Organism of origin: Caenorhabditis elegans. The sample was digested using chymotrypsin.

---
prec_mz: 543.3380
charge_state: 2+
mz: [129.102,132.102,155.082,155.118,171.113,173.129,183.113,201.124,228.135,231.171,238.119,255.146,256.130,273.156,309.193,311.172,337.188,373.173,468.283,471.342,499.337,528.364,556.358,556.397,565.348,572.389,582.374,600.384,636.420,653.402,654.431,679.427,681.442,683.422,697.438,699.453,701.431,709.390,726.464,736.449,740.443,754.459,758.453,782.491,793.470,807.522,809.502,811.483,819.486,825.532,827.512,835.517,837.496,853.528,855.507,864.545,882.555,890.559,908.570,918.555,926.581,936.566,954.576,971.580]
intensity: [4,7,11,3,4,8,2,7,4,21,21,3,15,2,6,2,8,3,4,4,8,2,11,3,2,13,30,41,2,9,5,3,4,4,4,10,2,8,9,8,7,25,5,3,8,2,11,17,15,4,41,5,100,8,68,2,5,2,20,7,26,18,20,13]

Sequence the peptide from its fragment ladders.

Converting the precursor at m/z 543.3380 (2+) to neutral mass gives 1084.661 Da.

b ladder (N-terminus first), start = proton (1.007):
b? 499.337: +498.330 = residues left unassigned
b? 600.384: +101.047 = T
b? 697.438: +97.054 = P
b? 754.459: +57.021 = G
b? 855.507: +101.048 = T
b? 954.576: +99.069 = V
From the end of the b ladder to the whole peptide (MH+, less water): 113.08 = L/I

What the steps support is {498.330}TPGTVL; they leave the rest open. Any L could be I.

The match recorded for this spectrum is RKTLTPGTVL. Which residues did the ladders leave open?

498.330 = RKTL (calculated 498.328)
The peptide's calculated mass is 1084.660 Da.

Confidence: 0.99
Marked peaks:
| m/z | ion |
|---|---|
| 132.102 | y1 |
| 231.171 | y2 |
| 499.337 | b4 |
| 600.384 | b5 |
| 697.438 | b6 |
| 754.459 | b7 |
| 855.507 | b8 |
| 954.576 | b9 |
| 468.283 | y5-18 |
| 582.374 | b5-18 |
| 679.427 | b6-18 |
| 736.449 | b7-18 |
| 837.496 | b8-18 |
| 936.566 | b9-18 |
| 471.342 | a4 |
| 572.389 | a5 |
| 726.464 | a7 |
| 827.512 | a8 |
| 926.581 | a9 |
| 155.082 | int(PG) |
| 173.129 | int(TV-28) |
| 183.113 | int(TV-18) |
| 201.124 | int(TV) |
| 238.119 | int(TPG-18) |
| 256.130 | int(TPG) |